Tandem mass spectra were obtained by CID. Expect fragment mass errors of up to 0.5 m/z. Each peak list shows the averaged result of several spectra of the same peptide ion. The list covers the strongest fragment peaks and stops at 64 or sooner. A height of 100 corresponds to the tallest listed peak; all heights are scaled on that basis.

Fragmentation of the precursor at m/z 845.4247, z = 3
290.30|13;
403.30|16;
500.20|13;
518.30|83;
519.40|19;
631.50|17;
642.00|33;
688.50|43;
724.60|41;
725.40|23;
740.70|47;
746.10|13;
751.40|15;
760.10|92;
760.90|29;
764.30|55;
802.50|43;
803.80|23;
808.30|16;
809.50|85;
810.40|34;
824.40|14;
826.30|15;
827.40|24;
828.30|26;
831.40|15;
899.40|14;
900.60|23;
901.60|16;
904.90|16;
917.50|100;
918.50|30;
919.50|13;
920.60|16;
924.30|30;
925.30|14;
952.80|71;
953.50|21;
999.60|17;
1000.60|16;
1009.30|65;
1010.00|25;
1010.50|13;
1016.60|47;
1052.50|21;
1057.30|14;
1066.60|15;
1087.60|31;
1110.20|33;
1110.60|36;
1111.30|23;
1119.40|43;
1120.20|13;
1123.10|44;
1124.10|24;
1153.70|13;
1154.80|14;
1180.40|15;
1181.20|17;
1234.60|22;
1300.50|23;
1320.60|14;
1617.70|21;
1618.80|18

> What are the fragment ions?
y8: 917.50
b14^2: 760.10
b15^2: 809.50
y4: 518.30
b18^2: 952.80
b19^2: 1009.30
y9: 1016.60
b21^2: 1123.10
y7: 802.50
y20^2: 1119.40
y6: 688.50
b13^2: 724.60
y20-18^2: 1110.20
b12-18^2: 642.00
y10: 1087.60
b17^2: 924.30
y8 isotope: 918.50
y11: 1234.60
b10: 1052.50
y4 isotope: 519.40
y5: 631.50
y3: 403.30
b20^2: 1066.60
y8-18: 899.40
y21^2: 1154.80
b11: 1153.70
y2: 290.30

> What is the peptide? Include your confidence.
LLAPGM(+15.99)DPIQTFFAVDNGLDLDR [high]

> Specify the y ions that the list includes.
y2, y3, y4, y5, y6, y7, y8, y9, y10, y11, y20 and y21.

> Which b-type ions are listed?
b10, b11, b13, b14, b15, b17, b18, b19, b20 and b21.